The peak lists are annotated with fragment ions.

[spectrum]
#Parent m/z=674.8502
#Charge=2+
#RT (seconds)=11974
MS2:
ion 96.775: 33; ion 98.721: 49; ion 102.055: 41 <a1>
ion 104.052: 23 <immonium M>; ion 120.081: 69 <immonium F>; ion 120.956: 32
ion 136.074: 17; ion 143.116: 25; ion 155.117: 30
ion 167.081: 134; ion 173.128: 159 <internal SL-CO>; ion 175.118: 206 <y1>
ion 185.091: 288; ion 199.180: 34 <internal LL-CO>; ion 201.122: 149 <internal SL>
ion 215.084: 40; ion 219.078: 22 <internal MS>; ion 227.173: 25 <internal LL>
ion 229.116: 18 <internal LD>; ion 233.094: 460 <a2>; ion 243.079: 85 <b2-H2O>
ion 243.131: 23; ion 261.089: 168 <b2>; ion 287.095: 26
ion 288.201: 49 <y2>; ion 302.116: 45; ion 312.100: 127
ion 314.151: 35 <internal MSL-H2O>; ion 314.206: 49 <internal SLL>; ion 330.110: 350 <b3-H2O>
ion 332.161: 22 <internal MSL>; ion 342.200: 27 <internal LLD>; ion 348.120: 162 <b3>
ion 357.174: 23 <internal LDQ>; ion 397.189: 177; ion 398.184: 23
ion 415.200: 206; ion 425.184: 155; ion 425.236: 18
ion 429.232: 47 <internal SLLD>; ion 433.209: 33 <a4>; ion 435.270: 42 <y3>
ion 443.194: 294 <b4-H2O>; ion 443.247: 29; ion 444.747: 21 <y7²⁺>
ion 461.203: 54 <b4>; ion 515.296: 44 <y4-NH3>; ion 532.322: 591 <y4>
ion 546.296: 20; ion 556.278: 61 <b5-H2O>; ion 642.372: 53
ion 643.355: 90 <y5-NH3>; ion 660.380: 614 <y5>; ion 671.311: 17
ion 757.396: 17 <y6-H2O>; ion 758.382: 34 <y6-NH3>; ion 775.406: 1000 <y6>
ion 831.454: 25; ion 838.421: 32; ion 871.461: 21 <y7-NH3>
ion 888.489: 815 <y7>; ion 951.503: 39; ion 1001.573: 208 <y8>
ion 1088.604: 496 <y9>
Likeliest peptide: EMSLLDQPFIR, confident, 99%
Formula: C60H97N15O18S
Calculated mass: 1347.6857 Da
Mass error: +0.1 ppm
Intensity explained: 80%
Cleavages seen: 9 of 10
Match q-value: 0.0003
Order not shown by the fragments: E1-M2

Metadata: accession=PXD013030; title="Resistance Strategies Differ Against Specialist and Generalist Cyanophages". Recorded for this sample: organism: Synechococcus; treatment: cyanophage infection. The sample was digested using trypsin. The mass spectrometer used was Q Exactive, with HCD as the fragmentation method.